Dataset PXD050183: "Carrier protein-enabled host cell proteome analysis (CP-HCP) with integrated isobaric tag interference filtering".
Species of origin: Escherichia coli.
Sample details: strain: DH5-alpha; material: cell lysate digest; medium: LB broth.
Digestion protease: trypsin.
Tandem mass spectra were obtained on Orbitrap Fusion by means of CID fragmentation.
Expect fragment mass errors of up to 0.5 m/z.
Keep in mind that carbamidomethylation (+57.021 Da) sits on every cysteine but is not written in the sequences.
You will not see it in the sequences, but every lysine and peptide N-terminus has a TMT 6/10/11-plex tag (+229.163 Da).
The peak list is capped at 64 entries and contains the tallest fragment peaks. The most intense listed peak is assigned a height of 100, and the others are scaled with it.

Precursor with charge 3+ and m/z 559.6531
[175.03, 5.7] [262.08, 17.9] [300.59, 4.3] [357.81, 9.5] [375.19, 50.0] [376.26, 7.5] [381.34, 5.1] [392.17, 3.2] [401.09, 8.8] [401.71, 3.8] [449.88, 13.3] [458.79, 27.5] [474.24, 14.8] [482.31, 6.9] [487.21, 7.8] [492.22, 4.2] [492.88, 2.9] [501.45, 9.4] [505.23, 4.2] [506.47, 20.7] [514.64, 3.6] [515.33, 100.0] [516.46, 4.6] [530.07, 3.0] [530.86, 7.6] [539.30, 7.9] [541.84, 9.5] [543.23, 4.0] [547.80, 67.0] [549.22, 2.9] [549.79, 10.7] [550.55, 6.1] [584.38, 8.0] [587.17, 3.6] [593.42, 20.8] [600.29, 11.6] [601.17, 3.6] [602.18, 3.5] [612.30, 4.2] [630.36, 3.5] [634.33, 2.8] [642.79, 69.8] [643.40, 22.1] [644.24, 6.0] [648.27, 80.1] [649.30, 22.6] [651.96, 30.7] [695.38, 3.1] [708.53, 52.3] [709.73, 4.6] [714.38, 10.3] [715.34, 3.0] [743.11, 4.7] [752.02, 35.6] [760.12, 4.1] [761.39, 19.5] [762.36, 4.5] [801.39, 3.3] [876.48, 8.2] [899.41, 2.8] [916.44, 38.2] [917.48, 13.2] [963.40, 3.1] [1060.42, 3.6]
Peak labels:
* 175.03 = y1 +R
* 262.08 = y2 +S
* 375.19 = y3 +I
* 474.24 = y4 +V
* 648.27 = y6 +SS
* 761.39 = y7 +I
* 381.34 = y7++
* 876.48 = y8 +D
* 963.40 = y9 +S
* 482.31 = y9++
* 539.30 = y10++ +N
* 487.21 = b3 +GTV
* 600.29 = b4 +L
* 714.38 = b5 +N
* 357.81 = b5++
* 801.39 = b6 +S
* 916.44 = b7 +D
* 458.79 = b7++
* 515.33 = b8++ +I
* 651.96 = b11++ +SSV
* 708.53 = b12++ +I
* 752.02 = b13++ +S
* 543.23 = y5-H2O
* 630.36 = y6-H2O
* 899.41 = b7-NH3
* 449.88 = b7-H2O++
* 506.47 = b8-H2O++
* 549.79 = b9-H2O++
* 593.42 = b10-H2O++
* 642.79 = b11-H2O++
* 376.26 = y3 M+1
* 601.17 = b4 M+1
* 649.30 = y6 M+1
* 715.34 = b5 M+1
* 762.36 = y7 M+1
* 917.48 = b7 M+1
Sequence: GTVLNSDISSVISR 0.99
Modifications: only the fixed ones
Elemental formula: C68[13C]4H126N19[15N]O25
Calculated mass: 1675.9308 Da
Precursor error: +4.0 ppm
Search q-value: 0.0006
Species: Escherichia coli
Precursor neutral mass: 1675.937 Da
Order not shown by the fragments: G1-V3